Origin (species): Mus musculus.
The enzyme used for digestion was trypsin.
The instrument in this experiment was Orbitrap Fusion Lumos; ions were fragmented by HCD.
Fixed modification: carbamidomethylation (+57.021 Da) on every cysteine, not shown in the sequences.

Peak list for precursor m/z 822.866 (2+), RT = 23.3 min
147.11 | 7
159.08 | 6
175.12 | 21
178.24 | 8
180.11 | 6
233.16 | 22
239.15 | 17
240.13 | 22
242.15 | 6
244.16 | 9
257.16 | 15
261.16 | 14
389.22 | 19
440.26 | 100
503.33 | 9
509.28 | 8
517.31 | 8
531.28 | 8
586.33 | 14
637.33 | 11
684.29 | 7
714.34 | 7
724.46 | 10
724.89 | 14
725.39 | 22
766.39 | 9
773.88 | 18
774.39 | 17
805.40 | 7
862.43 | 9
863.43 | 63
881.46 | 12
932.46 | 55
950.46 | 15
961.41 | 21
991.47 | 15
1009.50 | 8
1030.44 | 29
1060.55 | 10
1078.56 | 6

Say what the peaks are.
y4+ = 440.26 | y8-H3PO4+ = 863.43 | y9-H3PO4+ = 1030.44 | a2+ = 233.16 | y8+ = 961.41 | y1+ = 175.12 | b3+ = 389.22 | parent-H3PO4++ = 773.88 | QK internal = 257.16 | b5-H3PO4+ = 586.33 | b2+ = 261.16 | y6-H3PO4+ = 637.33 | y7-H3PO4+ = 766.39 | y5-H3PO4+ = 509.28 | b4+ = 517.31 | LQ internal = 242.15

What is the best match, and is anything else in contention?
FLQKS[Phospho]PEQS[Phospho]PPAR - 0.99

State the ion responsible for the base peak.
m/z 440.26 represents y4+, namely the last 4 residues (PPAR), charge 1+.

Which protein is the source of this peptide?
Lysosomal cholesterol signaling protein (Gpr155, A2AWR3), residues 831 to 843.

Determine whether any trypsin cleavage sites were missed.
1 in total, after K4.

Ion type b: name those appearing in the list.
b2, b3 and b4.